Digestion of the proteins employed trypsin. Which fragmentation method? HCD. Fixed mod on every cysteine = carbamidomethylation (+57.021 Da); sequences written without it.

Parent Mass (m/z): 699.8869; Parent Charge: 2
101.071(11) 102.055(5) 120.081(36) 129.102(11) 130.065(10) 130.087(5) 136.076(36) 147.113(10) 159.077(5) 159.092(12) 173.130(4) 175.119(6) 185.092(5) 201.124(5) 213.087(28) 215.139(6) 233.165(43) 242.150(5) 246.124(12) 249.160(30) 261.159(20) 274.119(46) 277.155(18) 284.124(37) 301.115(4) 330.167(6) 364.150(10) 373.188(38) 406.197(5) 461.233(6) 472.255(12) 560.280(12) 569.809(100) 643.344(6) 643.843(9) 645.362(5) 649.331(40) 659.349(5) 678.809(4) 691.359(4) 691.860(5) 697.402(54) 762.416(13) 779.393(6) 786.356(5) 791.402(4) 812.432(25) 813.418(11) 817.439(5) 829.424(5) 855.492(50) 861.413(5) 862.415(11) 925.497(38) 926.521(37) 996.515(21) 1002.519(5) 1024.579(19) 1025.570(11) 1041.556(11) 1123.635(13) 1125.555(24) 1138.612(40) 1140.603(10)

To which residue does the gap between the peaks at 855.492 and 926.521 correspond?
The step is 71.029; alanine (A) has residue mass 71.037 and matches it.

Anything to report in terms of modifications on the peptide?
No, nothing to report.

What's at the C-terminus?
K, lysine.

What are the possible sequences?
- LFPDAPLALEANK: confident, 99%

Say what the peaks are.
- 147.113: y1
- 461.233: y4
- 645.362: y6
- 855.492: y8
- 926.521: y9
- 1041.556: y10
- 569.809: y11^2+
- 643.344: y12^2+
- 261.159: b2
- 1138.612: b11
- 129.102: y1-H2O
- 130.087: y1-NH3
- 233.165: a2
- 284.124: internal-PDA
- 102.055: immonium E
- 120.081: immonium F
- 643.843: y12^2+ M+1

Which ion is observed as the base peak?
The ion at m/z 569.809 is y11^2+, corresponding to the last 11 residues (PDAPLALEANK), charge 2+.

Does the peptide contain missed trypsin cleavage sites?
No missed cleavages.